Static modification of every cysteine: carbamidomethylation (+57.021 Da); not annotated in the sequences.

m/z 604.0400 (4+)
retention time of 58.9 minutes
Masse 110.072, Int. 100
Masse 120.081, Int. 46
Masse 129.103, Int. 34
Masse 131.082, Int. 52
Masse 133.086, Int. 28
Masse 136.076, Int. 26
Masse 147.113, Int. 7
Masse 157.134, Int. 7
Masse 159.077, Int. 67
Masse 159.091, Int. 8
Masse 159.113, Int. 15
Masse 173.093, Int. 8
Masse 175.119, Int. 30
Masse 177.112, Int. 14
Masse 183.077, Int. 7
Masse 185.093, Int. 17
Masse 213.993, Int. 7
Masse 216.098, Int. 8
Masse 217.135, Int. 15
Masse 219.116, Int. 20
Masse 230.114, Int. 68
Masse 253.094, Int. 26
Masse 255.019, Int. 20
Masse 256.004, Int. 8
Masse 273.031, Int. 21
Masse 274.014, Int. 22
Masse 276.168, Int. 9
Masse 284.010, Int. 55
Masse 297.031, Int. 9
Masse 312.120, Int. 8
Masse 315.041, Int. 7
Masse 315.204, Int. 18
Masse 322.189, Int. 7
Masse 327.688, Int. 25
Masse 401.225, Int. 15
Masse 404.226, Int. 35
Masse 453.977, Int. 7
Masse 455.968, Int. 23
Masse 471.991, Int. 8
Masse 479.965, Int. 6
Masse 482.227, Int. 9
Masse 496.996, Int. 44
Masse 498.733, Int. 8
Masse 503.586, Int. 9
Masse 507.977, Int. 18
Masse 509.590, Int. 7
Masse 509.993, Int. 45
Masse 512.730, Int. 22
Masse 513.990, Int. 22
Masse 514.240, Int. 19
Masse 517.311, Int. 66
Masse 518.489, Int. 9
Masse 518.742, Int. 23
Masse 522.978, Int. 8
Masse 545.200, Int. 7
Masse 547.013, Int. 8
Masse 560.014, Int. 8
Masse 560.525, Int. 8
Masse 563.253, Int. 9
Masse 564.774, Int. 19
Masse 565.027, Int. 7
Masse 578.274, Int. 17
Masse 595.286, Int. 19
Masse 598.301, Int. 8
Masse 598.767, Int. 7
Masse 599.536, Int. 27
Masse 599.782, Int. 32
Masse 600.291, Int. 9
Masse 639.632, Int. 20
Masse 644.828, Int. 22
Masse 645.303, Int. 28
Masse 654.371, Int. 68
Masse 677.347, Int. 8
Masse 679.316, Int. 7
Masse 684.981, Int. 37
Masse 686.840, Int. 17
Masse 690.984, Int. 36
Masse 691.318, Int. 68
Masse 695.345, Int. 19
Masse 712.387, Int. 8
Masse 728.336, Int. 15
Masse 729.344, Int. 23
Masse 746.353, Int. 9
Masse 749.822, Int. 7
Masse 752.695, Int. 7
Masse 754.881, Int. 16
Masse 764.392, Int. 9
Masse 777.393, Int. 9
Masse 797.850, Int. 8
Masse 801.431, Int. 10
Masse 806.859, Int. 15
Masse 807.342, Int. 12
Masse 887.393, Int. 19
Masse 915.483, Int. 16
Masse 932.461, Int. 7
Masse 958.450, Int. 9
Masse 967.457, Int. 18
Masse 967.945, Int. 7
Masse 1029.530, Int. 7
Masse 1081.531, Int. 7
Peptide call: SAAIHDYEHTGTTNNFHIQTR, 0.99
Modified residues: none; Molecular formula: C103H153N33O35; Matched intensity: 55%; Bonds covered: 16 of 20; Source protein: Dual specificity calcium/calmodulin-dependent 3',5'-cyclic nucleotide phosphodiesterase 1C (PDE1C, Q14123); Observed mass: 2412.131 Da; Order taken from the database: S1-A2, Y7-E8, G11-T13
Peaks accounted for:
m/z 175.119: y1
m/z 276.168: y2
m/z 404.226: y3
m/z 517.311: y4
m/z 654.371: y5
m/z 327.688: y5^2+
m/z 801.431: y6
m/z 401.225: y6^2+
m/z 915.483: y7
m/z 1029.530: y8
m/z 644.828: y11^2+
m/z 695.345: y12^2+
m/z 509.590: y13^3+
m/z 967.457: y16^2+
m/z 645.303: y16^3+
m/z 690.984: y17^3+
m/z 159.077: b2
m/z 230.114: b3
m/z 595.286: b6
m/z 887.393: b8
m/z 512.730: b9^2+
m/z 563.253: b10^2+
m/z 806.859: b15^2+
m/z 686.840: y12-NH3^2+
m/z 754.881: y13-H2O^2+
m/z 958.450: y16-H2O^2+
m/z 797.850: b15-H2O^2+
m/z 131.082: a2
m/z 599.536: prec-H2O^4+
m/z 599.782: prec-NH3^4+
m/z 216.098: internal-TN
m/z 253.094: internal-HD
m/z 322.189: internal-AIH
m/z 545.200: internal-HDYE
m/z 110.072: imm. H
m/z 120.081: imm. F
m/z 136.076: imm. Y
m/z 691.318: y17^3+ isotope

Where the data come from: This one is from Homo sapiens. Which fragmentation method? HCD.